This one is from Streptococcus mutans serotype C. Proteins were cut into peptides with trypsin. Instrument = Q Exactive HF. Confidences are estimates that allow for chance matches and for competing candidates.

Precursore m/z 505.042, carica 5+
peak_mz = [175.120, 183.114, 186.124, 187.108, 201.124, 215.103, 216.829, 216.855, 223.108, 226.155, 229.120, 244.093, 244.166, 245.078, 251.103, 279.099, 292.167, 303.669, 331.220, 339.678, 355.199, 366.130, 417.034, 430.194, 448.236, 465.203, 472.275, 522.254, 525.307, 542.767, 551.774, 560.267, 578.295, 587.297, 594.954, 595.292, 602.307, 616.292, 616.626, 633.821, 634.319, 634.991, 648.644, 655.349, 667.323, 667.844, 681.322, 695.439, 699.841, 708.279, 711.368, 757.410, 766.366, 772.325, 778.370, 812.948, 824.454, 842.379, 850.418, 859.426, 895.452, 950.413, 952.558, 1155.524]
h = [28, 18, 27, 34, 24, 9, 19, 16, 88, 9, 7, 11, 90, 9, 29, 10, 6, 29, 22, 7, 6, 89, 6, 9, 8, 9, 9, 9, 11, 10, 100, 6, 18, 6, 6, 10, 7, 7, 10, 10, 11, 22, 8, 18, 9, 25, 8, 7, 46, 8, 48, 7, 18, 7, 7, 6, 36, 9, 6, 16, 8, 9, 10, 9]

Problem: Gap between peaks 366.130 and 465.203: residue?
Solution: They sit 99.073 apart, and that matches valine (V) (residue mass 99.068).

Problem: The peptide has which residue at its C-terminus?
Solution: R = arginine.

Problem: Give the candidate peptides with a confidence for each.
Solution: SYDVLPPAM(ox)AKDDPYSAHTDRR
Confidence: high, 99%
Alternatives: none found

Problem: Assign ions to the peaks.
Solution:
y1: 175.12
a2: 223.11
b2: 251.10
y2: 331.22
b3: 366.13
int. AKDD: 430.19
b4: 465.20
y9-H2O^2+: 542.77
y9^2+: 551.77
y16^3+: 616.29
y16^3+ isotope: 616.63
y17^3+: 648.64
y5-NH3: 667.32
y13^2+: 766.37